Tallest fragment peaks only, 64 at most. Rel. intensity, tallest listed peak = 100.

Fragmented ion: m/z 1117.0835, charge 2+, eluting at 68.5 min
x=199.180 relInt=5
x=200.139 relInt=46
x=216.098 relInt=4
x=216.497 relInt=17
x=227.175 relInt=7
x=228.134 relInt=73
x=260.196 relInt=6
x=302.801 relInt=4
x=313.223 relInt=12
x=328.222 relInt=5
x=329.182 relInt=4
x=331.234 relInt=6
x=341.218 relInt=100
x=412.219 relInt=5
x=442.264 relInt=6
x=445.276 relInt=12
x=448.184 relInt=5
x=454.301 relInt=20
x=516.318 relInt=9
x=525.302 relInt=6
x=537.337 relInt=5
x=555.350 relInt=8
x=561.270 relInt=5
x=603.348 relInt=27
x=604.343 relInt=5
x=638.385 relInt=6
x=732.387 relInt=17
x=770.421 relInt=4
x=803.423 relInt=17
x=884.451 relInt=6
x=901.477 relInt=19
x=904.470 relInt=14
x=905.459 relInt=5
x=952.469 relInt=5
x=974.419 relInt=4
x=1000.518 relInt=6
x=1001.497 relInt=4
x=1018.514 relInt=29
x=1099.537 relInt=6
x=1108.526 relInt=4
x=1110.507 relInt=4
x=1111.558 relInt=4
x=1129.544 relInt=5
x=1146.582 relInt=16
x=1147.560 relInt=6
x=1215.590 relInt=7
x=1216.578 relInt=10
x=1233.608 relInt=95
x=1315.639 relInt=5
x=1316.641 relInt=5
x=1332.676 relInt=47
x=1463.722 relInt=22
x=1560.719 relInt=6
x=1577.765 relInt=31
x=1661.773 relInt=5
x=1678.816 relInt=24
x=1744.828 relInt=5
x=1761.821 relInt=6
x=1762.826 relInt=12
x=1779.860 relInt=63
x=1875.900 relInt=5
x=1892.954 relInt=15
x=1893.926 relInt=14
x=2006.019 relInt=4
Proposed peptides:
1. NILITTNMVSQNTAESANALK, 99%
Modified residues: none; Elemental formula: C93H161N27O34S; Monoisotopic mass: 2232.1420 Da; Mass error: +4.7 ppm; Share of listed intensity explained: 88%; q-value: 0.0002; Neutral mass: 2232.152 Da; Order not shown by the fragments: N1-I2, L20-K21
Ions assigned:
- 199.180: int IL-CO
- 200.139: a2+
- 216.098: int TN
- 227.175: int IL
- 228.134: b2+
- 260.196: y2+
- 313.223: a3+
- 328.222: int LIT
- 331.234: y3+
- 341.218: b3+
- 445.276: y4+
- 448.184: int TTNM
- 454.301: b4+
- 516.318: y5+
- 537.337: b5-H2O+
- 555.350: b5+
- 603.348: y6+
- 638.385: b6-H2O+
- 732.387: y7+
- 803.423: y8+
- 884.451: b8-NH3+
- 901.477: b8+
- 904.470: y9+
- 1000.518: y10-H2O+
- 1001.497: y10-NH3+
- 1018.514: y10+
- 1129.544: y11-NH3+
- 1146.582: y11+
- 1215.590: y12-H2O+
- 1216.578: y12-NH3+
- 1233.608: y12+
- 1315.639: y13-NH3+
- 1316.641: y13-NH3+ isotope
- 1332.676: y13+
- 1463.722: y14+
- 1560.719: y15-NH3+
- 1577.765: y15+
- 1661.773: y16-NH3+
- 1678.816: y16+
- 1761.821: y17-H2O+
- 1762.826: y17-NH3+
- 1779.860: y17+
- 1875.900: y18-NH3+
- 1892.954: y18+
- 2006.019: y19+

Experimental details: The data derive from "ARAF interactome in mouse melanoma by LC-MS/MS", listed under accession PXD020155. Organism(s): Mus musculus. The peptides come from proteins digested with trypsin. Data were collected with HCD fragmentation on Q Exactive HF-X.